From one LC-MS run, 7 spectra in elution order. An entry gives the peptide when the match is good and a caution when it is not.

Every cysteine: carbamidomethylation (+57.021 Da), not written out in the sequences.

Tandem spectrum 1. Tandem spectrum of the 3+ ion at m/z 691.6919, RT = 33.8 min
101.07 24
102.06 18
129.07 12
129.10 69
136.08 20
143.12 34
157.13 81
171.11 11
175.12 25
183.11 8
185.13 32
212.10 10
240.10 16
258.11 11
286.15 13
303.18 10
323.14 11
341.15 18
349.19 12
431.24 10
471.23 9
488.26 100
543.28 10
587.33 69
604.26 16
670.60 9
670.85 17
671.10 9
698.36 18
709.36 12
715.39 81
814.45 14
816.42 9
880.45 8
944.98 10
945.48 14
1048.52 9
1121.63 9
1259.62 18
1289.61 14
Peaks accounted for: 101.07 = immonium Q; 102.06 = immonium E; 157.13 = a2; 175.12 = y1; 185.13 = b2; 240.10 = internal EQ-H2O; 258.11 = internal EQ; 286.15 = y2-NH3; 303.18 = y2; 431.24 = y3; 471.23 = y4-NH3; 488.26 = y4; 543.28 = b5; 587.33 = y5; 698.36 = y6-NH3; 709.36 = y13²⁺; 715.39 = y6; 814.45 = y7; 816.42 = y15²⁺; 880.45 = y16²⁺; 944.98 = y17²⁺; 945.48 = y17²⁺ 13C; 1259.62 = b12; 1289.61 = y12
Peptide: AIEQTIKSGSDEVQVGQQR
Confidence: 0.99

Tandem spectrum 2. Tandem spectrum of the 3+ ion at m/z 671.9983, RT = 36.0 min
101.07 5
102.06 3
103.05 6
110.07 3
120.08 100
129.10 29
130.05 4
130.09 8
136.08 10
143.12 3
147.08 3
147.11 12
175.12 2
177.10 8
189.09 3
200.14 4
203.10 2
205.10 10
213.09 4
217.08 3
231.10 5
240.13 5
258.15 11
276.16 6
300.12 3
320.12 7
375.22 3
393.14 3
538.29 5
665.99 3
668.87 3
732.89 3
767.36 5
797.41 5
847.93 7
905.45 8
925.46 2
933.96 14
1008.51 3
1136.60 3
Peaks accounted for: 101.07 = immonium Q; 102.06 = immonium E; 120.08 = immonium F; 129.10 = y1-H2O; 130.09 = y1-NH3; 136.08 = immonium Y; 147.11 = y1; 177.10 = a2; 189.09 = internal DT-CO; 200.14 = internal AK; 203.10 = internal TE-CO; 205.10 = b2; 213.09 = internal TE-H2O; 217.08 = internal DT; 231.10 = internal TE; 258.15 = y2-H2O; 276.16 = y2; 320.12 = b3; 375.22 = y3; 393.14 = internal NDY; 538.29 = y4; 665.99 = parent-H2O³⁺; 732.89 = y12²⁺; 767.36 = y6; 797.41 = y13²⁺; 847.93 = y14²⁺; 905.45 = y15²⁺; 933.96 = y16²⁺; 1008.51 = y8; 1136.60 = y9
Peptide: FGDTEEAKKQINDYVEK
Confidence: 0.99

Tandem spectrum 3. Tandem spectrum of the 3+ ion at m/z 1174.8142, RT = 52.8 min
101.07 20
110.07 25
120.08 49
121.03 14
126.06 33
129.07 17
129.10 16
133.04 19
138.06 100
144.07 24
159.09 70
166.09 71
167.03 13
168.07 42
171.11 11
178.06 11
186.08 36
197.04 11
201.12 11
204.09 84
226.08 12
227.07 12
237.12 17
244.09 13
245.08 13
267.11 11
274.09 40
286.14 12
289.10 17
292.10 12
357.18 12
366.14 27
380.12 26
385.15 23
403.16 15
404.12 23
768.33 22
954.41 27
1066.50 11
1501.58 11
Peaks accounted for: 101.07 = immonium Q; 110.07 = immonium H; 120.08 = immonium F; 133.04 = immonium C(cam); 159.09 = immonium W; 166.09 = y1; 237.12 = y2; 286.14 = internal DLG; 357.18 = internal QDL; 385.15 = b3-H2O; 403.16 = b3; 404.12 = internal CQD; 768.33 = b6; 954.41 = b7; 1066.50 = y9
Peptide: DTWVEHWPEEDECQDEENQKQCQDLGAF
Confidence: 0.60

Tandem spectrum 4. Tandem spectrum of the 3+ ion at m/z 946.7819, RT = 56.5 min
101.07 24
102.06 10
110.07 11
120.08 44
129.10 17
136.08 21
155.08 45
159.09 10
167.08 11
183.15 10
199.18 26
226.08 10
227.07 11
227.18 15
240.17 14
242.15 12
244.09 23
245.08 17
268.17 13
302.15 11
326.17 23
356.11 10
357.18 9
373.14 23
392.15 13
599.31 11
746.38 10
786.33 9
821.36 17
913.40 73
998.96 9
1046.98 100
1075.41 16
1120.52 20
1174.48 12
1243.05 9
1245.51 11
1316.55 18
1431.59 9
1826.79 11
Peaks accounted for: 101.07 = immonium Q; 102.06 = immonium E; 110.07 = immonium H; 120.08 = immonium F; 155.08 = internal PG; 199.18 = a2; 227.07 = internal DE-H2O; 227.18 = b2; 242.15 = internal LQ; 244.09 = internal QD; 245.08 = internal DE; 268.17 = internal PGI; 302.15 = internal FPG; 326.17 = internal PLD; 357.18 = internal LQD; 373.14 = internal QDE; 392.15 = internal DEF; 599.31 = b5; 746.38 = b6; 786.33 = y6; 821.36 = y14²⁺; 913.40 = y16²⁺; 1046.98 = y19²⁺; 1075.41 = y8; 1120.52 = y20²⁺; 1174.48 = y9; 1245.51 = y10; 1316.55 = y11; 1431.59 = y12
Peptide: LLQDEFPGIPSPLDAAVECHRGECQ
Confidence: 0.90

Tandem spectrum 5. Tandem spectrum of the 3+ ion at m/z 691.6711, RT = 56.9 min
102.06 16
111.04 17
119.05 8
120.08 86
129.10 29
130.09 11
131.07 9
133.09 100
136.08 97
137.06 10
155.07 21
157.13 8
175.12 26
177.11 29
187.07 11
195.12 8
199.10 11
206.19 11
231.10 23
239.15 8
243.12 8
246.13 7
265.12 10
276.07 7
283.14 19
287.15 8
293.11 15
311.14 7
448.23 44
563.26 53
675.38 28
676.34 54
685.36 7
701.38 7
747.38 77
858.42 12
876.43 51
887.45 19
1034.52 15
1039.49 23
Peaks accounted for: 102.06 = immonium E; 120.08 = immonium F; 136.08 = immonium Y; 175.12 = y1; 187.07 = internal GE; 265.12 = internal YE-CO; 276.07 = internal DC; 283.14 = internal FY-CO; 293.11 = internal YE; 311.14 = internal FY; 448.23 = y3; 563.26 = y4; 676.34 = y5; 701.38 = b6; 747.38 = y6; 858.42 = y7-H2O; 876.43 = y7; 887.45 = b8; 1034.52 = b9; 1039.49 = y8
Peptide: TTKEQLGEFYEALDCLR
Confidence: 0.99

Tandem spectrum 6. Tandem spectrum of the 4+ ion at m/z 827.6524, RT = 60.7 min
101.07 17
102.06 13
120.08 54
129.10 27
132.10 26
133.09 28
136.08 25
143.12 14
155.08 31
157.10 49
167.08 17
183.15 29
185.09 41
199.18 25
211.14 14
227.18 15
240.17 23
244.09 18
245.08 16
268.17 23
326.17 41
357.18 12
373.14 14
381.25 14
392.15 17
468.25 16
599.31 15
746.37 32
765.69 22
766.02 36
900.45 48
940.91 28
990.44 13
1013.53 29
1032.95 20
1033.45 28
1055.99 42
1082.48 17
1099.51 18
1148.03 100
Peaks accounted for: 101.07 = immonium Q; 102.06 = immonium E; 120.08 = immonium F; 129.10 = internal GV-CO; 132.10 = y1; 155.08 = internal PG; 157.10 = internal GV; 167.08 = internal PS-H2O; 183.15 = internal IP-CO; 185.09 = internal PS; 199.18 = a2; 211.14 = internal IP; 227.18 = b2; 244.09 = internal QD; 245.08 = internal DE; 268.17 = internal PGI; 326.17 = internal PLD; 357.18 = internal LQD; 373.14 = internal QDE; 392.15 = internal DEF; 468.25 = internal PLDAA; 599.31 = b5; 746.37 = b6; 765.69 = y21³⁺; 766.02 = y21³⁺ 13C; 900.45 = b8; 1013.53 = b9; 1055.99 = y19²⁺; 1099.51 = y20²⁺; 1148.03 = y21²⁺
Peptide: LLQDEFPGIPSPLDAAVECHRGECQAEGVL
Confidence: 0.90

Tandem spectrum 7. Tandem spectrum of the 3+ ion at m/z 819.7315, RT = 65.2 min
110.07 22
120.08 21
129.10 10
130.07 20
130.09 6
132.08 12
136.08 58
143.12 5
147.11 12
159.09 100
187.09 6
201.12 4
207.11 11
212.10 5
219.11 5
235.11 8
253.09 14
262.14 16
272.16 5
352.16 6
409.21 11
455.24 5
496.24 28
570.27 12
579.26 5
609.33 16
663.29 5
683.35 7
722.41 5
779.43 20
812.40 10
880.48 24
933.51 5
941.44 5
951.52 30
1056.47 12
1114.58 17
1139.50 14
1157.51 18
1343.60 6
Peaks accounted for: 110.07 = immonium H; 120.08 = immonium F; 129.10 = y1-H2O; 130.09 = y1-NH3; 136.08 = immonium Y; 147.11 = y1; 159.09 = immonium W; 201.12 = internal LS; 207.11 = internal YA-CO; 219.11 = b2; 235.11 = internal YA; 253.09 = internal HD; 262.14 = y2; 272.16 = internal TGI; 352.16 = internal VHD; 409.21 = y3; 455.24 = b4; 496.24 = y4; 570.27 = b5; 579.26 = b10²⁺; 609.33 = y5; 663.29 = b11-H2O²⁺; 683.35 = b6; 722.41 = y6; 779.43 = y7; 812.40 = b7; 880.48 = y8; 933.51 = y9-H2O; 941.44 = b8; 951.52 = y9; 1056.47 = b9; 1114.58 = y10; 1139.50 = b10-H2O; 1157.51 = b10; 1343.60 = b11
Peptide: FAVHDLEEDTWYATGILSFDK
Confidence: 0.99

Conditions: Taxon: Homo sapiens. The study characterizes chondroitin sulfate linkage and heavy-chain cross-linkage region glycopeptides of the inter-alpha-trypsin inhibitor complex (bikunin) from human plasma, urine and cerebrospinal fluid. Tryptic glycopeptides were enriched by strong anion exchange with stepwise NaCl elution, partially depolymerized with chondroitinase ABC, and analyzed by LC-MS/MS under varying HCD conditions, including sodium adduct analysis and beta elimination. Recorded for this sample: material: plasma; extract: strong anion exchange eluate, 1.6 M NaCl, chondroitinase ABC; method: Q Exactive, HCD. Precursors were fragmented using HCD.